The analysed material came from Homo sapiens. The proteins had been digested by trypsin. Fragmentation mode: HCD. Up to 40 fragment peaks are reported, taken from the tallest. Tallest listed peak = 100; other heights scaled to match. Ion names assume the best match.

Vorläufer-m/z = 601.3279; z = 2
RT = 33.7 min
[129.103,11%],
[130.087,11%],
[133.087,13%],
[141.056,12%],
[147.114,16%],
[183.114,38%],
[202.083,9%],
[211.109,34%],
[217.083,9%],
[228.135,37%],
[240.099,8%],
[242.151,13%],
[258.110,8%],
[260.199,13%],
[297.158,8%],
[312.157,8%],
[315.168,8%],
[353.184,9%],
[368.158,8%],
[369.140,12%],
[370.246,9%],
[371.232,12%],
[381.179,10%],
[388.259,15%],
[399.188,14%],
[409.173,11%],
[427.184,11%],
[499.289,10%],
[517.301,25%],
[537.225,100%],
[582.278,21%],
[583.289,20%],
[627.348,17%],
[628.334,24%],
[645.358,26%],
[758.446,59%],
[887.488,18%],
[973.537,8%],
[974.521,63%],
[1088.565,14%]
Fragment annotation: 129.103 [y1-H2O]; 130.087 [y1-NH3]; 147.114 [y1]; 202.083 [internal-NS]; 211.109 [b2-NH3]; 217.083 [internal-SE]; 228.135 [b2]; 242.151 [internal-LQ]; 258.110 [internal-QQ(deam)]; 260.199 [y2]; 297.158 [b3-H2O]; 315.168 [b3]; 370.246 [y3-H2O]; 371.232 [y3-NH3]; 388.259 [y3]; 427.184 [b4-NH3]; 499.289 [y4-H2O]; 517.301 [y4]; 628.334 [y5-NH3]; 645.358 [y5]; 758.446 [y6]; 887.488 [y7]; 974.521 [y8]; 1088.565 [y9]
Match: LNSELQQ(deam)QLK (high)
Modifications: deamidation on Q7 | Monoisotopic mass: 1200.6350 Da | Order not fixed by the main ion series: none